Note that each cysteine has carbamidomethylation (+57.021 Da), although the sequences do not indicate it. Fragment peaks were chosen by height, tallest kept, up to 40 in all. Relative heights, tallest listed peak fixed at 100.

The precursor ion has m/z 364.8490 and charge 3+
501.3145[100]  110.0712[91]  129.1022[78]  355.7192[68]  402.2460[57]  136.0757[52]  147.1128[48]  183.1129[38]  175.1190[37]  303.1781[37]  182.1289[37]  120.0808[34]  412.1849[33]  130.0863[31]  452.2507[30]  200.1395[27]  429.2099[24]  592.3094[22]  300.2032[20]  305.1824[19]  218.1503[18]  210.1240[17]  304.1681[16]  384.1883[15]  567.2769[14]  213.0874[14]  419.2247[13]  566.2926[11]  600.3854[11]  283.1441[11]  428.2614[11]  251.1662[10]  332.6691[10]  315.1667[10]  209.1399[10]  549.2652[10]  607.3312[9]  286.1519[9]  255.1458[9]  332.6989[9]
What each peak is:
y1	147.1128
y2	218.1503
y3	305.1824
y4	452.2507
y5	567.2769
y6++	332.6691
b3	315.1667
b4	429.2099
y1-H2O	129.1022
y1-NH3	130.0863
y2-H2O	200.1395
y5-H2O	549.2652
b4-NH3	412.1849
immonium F	120.0808
Proposed peptide: KEGNPDFSAK (99%)
PTMs: none; Formula: C47H73N13O17; Monoisotopic mass: 1091.5247 Da; Order not shown by the fragments: K1-G3

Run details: Peptides were produced with trypsin as the protease. The instrument in this experiment was Orbitrap Exploris 480; ions were fragmented by HCD.